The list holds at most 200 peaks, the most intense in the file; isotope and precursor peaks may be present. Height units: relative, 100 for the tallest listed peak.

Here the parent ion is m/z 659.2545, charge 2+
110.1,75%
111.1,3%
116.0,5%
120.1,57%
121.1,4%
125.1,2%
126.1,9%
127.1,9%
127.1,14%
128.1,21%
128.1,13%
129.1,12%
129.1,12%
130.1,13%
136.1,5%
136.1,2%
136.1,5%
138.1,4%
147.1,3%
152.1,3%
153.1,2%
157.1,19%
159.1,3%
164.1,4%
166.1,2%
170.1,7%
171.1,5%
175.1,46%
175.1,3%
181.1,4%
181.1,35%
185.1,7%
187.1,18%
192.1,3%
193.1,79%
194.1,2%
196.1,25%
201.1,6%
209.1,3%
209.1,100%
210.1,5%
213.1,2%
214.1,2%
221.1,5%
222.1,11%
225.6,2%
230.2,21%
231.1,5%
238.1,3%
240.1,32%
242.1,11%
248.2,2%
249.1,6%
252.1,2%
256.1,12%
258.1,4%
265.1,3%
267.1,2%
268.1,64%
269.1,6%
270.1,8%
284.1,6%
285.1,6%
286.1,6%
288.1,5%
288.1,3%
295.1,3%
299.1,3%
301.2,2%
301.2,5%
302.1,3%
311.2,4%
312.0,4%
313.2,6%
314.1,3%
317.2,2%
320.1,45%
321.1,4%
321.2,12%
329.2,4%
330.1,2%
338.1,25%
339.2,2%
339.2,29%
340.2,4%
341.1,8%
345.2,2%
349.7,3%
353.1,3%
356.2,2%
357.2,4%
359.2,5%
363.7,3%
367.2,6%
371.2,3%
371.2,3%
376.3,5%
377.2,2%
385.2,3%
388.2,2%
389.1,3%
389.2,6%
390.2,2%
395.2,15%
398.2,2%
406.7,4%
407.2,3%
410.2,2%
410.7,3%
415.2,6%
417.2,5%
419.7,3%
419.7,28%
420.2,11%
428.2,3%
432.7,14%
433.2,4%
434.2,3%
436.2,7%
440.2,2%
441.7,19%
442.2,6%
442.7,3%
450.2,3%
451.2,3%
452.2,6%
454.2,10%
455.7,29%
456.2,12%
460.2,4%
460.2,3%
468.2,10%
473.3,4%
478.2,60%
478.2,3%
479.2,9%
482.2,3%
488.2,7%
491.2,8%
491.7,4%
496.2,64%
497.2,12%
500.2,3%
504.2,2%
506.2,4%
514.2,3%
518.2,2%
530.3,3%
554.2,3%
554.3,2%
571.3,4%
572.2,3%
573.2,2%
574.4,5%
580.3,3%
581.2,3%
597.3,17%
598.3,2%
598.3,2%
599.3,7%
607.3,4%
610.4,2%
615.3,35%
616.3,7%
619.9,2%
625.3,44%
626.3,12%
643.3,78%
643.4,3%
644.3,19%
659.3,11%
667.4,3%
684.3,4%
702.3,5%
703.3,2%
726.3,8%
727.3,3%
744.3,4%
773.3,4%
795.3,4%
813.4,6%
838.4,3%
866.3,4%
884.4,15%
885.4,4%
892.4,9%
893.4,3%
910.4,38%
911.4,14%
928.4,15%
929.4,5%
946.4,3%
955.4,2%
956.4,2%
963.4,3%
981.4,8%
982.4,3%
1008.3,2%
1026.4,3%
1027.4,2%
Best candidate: QTWET[Phospho]HVT[Phospho]R - 50%; else QT[Phospho]WETHVT[Phospho]R - 30%; else QT[Phospho]WET[Phospho]HVTR - 10%
These differ only in where the modification sits.
Precursor neutral mass: 1316.494 Da
Identified fragments for the first candidate: y1 (175.1) | y2 (356.2) | y5 (773.3) | b2 (230.2) | b5 (726.3) | y1-H2O (157.1) | y2-H3PO4 (258.1) | y2-NH3 (339.2) | y3-H3PO4 (357.2) | y6-H2O (884.4) | b2-NH3 (213.1) | b3-H2O (398.2) | y2-H2O or y5-H3PO4²⁺ (338.1) | Imm-H (110.1) | Imm-W (159.1) | b5 M+1 (727.3)

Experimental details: Source organism: Mus musculus. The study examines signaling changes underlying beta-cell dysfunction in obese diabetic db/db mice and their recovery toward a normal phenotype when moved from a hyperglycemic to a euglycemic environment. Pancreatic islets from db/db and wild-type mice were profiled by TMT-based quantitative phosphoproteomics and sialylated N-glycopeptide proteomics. Experimental condition: strain: C57BL/6J; material: pancreatic islets. Expect fragment mass errors of up to 0.5 m/z.